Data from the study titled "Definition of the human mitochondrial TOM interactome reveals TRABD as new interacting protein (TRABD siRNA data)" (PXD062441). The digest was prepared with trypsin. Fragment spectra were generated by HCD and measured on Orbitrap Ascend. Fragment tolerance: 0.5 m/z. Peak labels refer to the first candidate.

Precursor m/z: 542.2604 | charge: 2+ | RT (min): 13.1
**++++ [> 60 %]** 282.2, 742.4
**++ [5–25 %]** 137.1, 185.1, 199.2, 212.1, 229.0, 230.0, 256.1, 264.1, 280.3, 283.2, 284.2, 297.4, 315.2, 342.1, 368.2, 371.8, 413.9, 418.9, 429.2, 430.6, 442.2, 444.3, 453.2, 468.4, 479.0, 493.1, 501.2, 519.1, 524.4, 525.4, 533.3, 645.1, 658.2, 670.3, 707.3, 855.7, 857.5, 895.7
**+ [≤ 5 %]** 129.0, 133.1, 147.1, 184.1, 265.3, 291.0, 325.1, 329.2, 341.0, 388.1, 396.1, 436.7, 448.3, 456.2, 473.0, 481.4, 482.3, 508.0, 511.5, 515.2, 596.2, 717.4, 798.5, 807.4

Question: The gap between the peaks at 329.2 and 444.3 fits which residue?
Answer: The spacing of 115.1 matches aspartate (D), whose residue mass is 115.0.

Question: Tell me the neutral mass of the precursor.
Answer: Subtract 1.00728 from the m/z and multiply the result by 2: 1082.506 Da.

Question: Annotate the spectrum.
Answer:
* 742.4 = y7
* 229.0 = b2
* 342.1 = b3
* 371.8 = y7^2
* 212.1 = b2-NH3
* 137.1 = y1-H2O
* 444.3 = y4
* 329.2 = y3
* 325.1 = b3-NH3

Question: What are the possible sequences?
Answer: NNLPSNDSSK(+8.01)
Reliability: very strong

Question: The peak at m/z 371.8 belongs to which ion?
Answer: m/z 371.8: y7^2, the last 7 residues (PSNDSSK), charge 2+.

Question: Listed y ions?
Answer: y3, y4 and y7.

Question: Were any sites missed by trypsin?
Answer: There are none.

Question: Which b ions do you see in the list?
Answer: b2 and b3.